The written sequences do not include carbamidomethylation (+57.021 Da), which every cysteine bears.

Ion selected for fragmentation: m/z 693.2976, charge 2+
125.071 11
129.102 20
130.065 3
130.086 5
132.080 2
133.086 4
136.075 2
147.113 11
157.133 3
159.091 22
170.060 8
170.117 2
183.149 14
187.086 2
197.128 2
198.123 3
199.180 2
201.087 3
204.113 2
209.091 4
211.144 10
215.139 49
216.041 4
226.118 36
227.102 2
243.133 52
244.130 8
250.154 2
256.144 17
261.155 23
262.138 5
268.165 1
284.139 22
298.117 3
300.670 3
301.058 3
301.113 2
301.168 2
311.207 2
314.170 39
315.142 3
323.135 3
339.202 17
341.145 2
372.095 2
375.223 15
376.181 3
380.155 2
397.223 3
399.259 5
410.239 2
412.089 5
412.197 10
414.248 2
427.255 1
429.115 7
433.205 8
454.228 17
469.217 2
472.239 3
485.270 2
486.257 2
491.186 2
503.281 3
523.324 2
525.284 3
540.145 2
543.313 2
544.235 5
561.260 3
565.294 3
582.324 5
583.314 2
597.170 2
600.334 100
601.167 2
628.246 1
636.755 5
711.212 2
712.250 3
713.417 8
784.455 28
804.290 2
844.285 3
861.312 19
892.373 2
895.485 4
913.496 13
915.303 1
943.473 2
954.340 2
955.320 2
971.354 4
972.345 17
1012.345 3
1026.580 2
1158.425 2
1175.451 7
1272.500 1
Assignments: 129.102 is y1-H2O; 130.086 is y1-NH3; 136.075 is imm(Y); 147.113 is y1; 159.091 is imm(W); 183.149 is a2; 211.144 is b2; 216.041 is imm(Y(ph)); 244.130 is y2-NH3; 261.155 is y2; 301.113 is QGD internal; 376.181 is y3; 397.223 is b3; 412.197 is PWQ internal; 429.115 is QGY[Phospho] internal; 433.205 is y4; 469.217 is PWQG internal; 525.284 is b4; 544.235 is y5-NH3; 561.260 is y5; 628.246 is y10-NH3^2+; 636.755 is y10^2+; 712.250 is PWQGY[Phospho] internal; 804.290 is y6; 844.285 is y7-NH3; 861.312 is y7; 971.354 is y8-H2O; 972.345 is y8-NH3; 1158.425 is y9-NH3; 1175.451 is y9; 1272.500 is y10
Best match: LPWQGY[Phospho]QGDNK
Posterior probability: 99%
Mods: phosphorylation on Y6
Formula: C59H85N16O21P
Error: -0.5 ppm
Backbone bonds with an ion: 10 of 10
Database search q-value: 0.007
Measured neutral mass: 1384.581 Da

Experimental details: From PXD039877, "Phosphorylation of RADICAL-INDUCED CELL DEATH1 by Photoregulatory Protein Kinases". organism=Arabidopsis thaliana. Cleaved with trypsin. Fragmentation: HCD; instrument: Q Exactive HF.